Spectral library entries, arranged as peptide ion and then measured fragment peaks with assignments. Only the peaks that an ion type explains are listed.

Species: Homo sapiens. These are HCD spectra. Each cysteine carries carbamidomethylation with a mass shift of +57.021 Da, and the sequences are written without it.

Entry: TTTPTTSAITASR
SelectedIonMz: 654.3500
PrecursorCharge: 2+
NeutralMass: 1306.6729
Mass Abundance Annotation
171.11 22 TP-CO internal
175.11 8 a2
181.10 6 TP-H2O internal
185.09 55 b2-H2O
199.11 19 TP internal
203.10 4 b2
245.13 4 y2-NH3
286.14 24 b3-H2O
333.19 8 y3
434.24 27 y4
544.30 5 y11-H2O++
547.33 38 y5
618.36 38 y6
705.39 63 y7
806.44 64 y8
907.49 47 y9
986.53 6 y10-H2O
1004.54 100 y10
1105.58 5 y11
1106.58 7 y11 iso1
$$$$
Est. probability: 99%

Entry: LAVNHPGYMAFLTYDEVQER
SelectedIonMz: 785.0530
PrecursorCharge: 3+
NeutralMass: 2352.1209
Mass Abundance Annotation
110.07 5 imm(H)
120.08 54 imm(F)
136.08 18 imm(Y)
157.13 4 a2
175.12 16 y1
185.13 8 b2
187.15 4 LT-CO internal
215.14 12 LT internal
219.11 5 AF internal
233.17 8 FL-CO internal
237.12 18 TY-CO internal
245.08 4 DE internal
252.11 4 NH internal
261.16 4 FL internal
265.12 5 TY internal
279.10 5 YD internal
304.16 10 y2
380.15 6 TYD internal
408.14 4 YDE internal
432.22 21 y3
469.72 4 y7++
492.25 6 b9++
507.31 7 a5
520.23 5 PGYMA internal
527.76 11 b10++
531.29 26 y4
535.30 17 b5
567.78 4 y9-H2O++
601.30 6 b11++
642.32 6 y5-H2O
660.33 47 y5
699.36 4 b13-H2O++
708.36 7 b13++
775.36 86 y6
852.44 14 b8
920.41 4 y7-H2O
938.43 83 y7
983.48 19 b9
1021.47 5 y8-H2O
1022.46 4 y8-NH3
1026.52 4 a10
1039.48 100 y8
1054.52 62 b10
1134.55 7 y9-H2O
1152.56 24 y9
1173.60 6 a11
1201.59 53 b11
1281.62 4 y10-H2O
1299.64 7 y10
1314.67 10 b12
1397.71 5 b13-H2O
$$$$
Est. probability: 99%

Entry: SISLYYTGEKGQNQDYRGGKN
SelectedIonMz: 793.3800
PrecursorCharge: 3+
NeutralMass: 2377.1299
Mass Abundance Annotation
101.07 8 imm(Q)
102.06 6 imm(E)
136.08 48 imm(Y)
159.08 4 TG internal
173.13 100 a2
201.12 41 b2
270.14 29 b3-H2O
288.15 20 b3
299.14 8 YY-CO internal
327.13 6 YY internal
364.19 5 SLY internal
383.23 9 b4-H2O
677.34 11 y6-NH3
682.84 5 y12++
694.36 18 y6
767.35 5 y14-NH3++
775.87 6 y14++
809.38 6 y7
817.88 7 y15-NH3++
826.39 8 y15++
899.41 8 y16-NH3++
907.92 8 y16++
915.44 6 b16-H2O++
937.45 5 y8
980.94 5 y17-NH3++
989.45 7 y17++
1034.46 4 y9-NH3
1051.48 6 y9
1081.01 5 y19-NH3++
1089.50 4 y19++
1219.55 8 y11-NH3
1236.58 14 y11
$$$$
Est. probability: 99%

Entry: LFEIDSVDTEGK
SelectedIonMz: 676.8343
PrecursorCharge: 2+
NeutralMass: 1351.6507
Mass Abundance Annotation
120.08 50 imm(F)
129.10 6 y1-H2O
130.09 2 y1-NH3
147.11 4 y1
186.13 2 y2-H2O
187.11 2 y2-NH3
201.13 2 ID-CO internal
204.14 12 y2
215.14 6 EI-CO internal
225.13 3 EI-H2O internal
229.12 2 ID internal
231.10 2 TE internal
233.17 100 a2
243.14 3 EI internal
249.13 10 FE-CO internal
261.16 57 b2
277.12 19 FE internal
284.13 2 DSV-H2O internal
302.14 2 DSV internal
315.17 5 y3-H2O
333.18 6 y3
340.15 4 EID-H2O internal
358.17 2 EID internal
362.21 3 a3
390.21 31 b3
416.22 2 y4-H2O
417.17 2 DSVD internal
434.23 18 y4
505.23 2 FEID internal
531.24 3 y5-H2O
549.26 23 y5
648.33 11 y6
735.36 27 y7
832.38 4 y8-H2O
850.39 55 y8
963.47 48 y9
1074.50 12 y10-H2O
1092.52 66 y10
1239.59 11 y11
$$$$
Est. probability: 99%

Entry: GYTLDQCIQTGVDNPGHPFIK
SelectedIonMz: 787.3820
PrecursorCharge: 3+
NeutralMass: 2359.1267
Mass Abundance Annotation
110.07 20 imm(H)
129.10 12 y1-H2O
133.04 18 imm(C(cam))
136.08 63 imm(Y)
147.11 17 y1
187.14 36 TL-CO internal
193.10 100 a2
215.14 7 TL internal
221.09 36 b2
244.09 12 DQ internal
245.13 14 PF internal
260.20 7 y2
265.12 17 YT internal
289.10 10 QC internal
292.14 7 PGH internal
294.15 10 a3
304.13 24 b3-H2O
322.14 29 b3
330.17 7 TLD internal
357.18 7 LDQ internal
402.18 11 QCI internal
404.12 24 DQC internal
417.21 6 b4-H2O
504.32 55 y4
649.34 6 PGHPFI internal
795.45 28 y7
909.50 14 y8
1024.52 16 y9
1180.62 9 y11
1181.62 9 y11 iso1
1281.66 14 y12
1282.66 14 y12 iso1
1392.69 12 y13-NH3
1409.71 18 y13
$$$$
Est. probability: 99%